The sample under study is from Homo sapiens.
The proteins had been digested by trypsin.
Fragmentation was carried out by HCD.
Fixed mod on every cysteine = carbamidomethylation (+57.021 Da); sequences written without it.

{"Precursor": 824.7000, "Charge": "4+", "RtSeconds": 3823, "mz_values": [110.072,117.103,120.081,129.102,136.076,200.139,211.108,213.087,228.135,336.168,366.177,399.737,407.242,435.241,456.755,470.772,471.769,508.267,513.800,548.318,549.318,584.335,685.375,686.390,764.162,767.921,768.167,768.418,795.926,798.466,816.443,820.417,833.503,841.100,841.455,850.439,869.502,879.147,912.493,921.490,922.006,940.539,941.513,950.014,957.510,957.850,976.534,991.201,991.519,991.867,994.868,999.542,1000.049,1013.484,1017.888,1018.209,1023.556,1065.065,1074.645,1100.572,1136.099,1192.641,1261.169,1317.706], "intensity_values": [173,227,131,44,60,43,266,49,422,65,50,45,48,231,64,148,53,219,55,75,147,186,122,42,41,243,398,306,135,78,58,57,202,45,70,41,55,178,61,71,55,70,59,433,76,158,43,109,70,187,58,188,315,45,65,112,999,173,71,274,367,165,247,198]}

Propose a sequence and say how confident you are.
1) VQPTHVIHLAAMVGGLFRNIKYNLDFWR, 99%

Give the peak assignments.
508.267 is y3, 1013.484 is y7, 921.490 is y14++, 950.014 is y15++, 999.542 is y16++, 1065.065 is y17++, 1100.572 is y18++, 1136.099 is y19++, 1192.641 is y20++, 1261.169 is y21++, 841.100 is y21+++, 1317.706 is y22++, 957.510 is y24+++, 991.201 is y25+++, 1023.556 is y26+++, 228.135 is b2, 912.493 is b8, 456.755 is b8++, 584.335 is b11++, 211.108 is b2-NH3, 200.139 is a2, 336.168 is internal-PTH, 548.318 is internal-PTHVI, 685.375 is internal-PTHVIH, 110.072 is H immonium, 120.081 is F immonium, 136.076 is Y immonium, 957.850 is y24+++ 13C, 1000.049 is y16++ 13C

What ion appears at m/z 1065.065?
You are looking at y17++ at m/z 1065.065, which corresponds to the last 17 residues (MVGGLFRNIKYNLDFWR), charge 2+.